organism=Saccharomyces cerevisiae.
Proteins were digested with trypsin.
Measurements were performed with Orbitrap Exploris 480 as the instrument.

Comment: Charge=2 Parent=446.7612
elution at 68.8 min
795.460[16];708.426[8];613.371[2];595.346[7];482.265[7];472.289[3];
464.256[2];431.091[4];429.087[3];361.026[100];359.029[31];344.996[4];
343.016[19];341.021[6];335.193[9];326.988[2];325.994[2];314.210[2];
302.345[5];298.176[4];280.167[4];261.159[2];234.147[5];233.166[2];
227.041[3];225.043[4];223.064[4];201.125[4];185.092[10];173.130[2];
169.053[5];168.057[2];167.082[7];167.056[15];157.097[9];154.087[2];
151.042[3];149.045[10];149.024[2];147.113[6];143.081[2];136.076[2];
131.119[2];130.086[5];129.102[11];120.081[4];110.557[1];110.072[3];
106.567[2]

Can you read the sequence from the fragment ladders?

Since the precursor at m/z 446.7612 has charge 2+, its neutral mass is 891.508 Da.

y series, C-terminal end first, starting from the mass of water plus a proton (19.018):
y1 147.113: +128.095 = K
y2 234.147: +87.034 = S
y3 335.193: +101.046 = T
y4 482.265: +147.072 = F
y5 595.346: +113.081 = L/I
y6 708.426: +113.080 = L/I
y7 795.460: +87.034 = S
MH+ minus the last y ion: 97.06 = P

The b ions, taken from the N-terminus, build up from a proton (1.007):
b2 185.092: +184.085 = a gap that may be P + S (this step gives no order)
b3 298.176: +113.084 = L/I

Matched peptide: PSLLFTSK. Calculated mass: 891.507 Da. The masses do not tell L from I, so that choice is not read from the ladders.

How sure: 0.99
What each peak is: 120.081 (immonium F), 129.102 (y1-H2O), 130.086 (y1-NH3), 147.113 (y1), 157.097 (a2), 167.082 (b2-H2O), 185.092 (b2), 234.147 (y2), 280.167 (b3-H2O), 298.176 (b3), 314.210 (internal-SLL), 335.193 (y3), 464.256 (y4-H2O), 482.265 (y4), 595.346 (y5), 708.426 (y6), 795.460 (y7)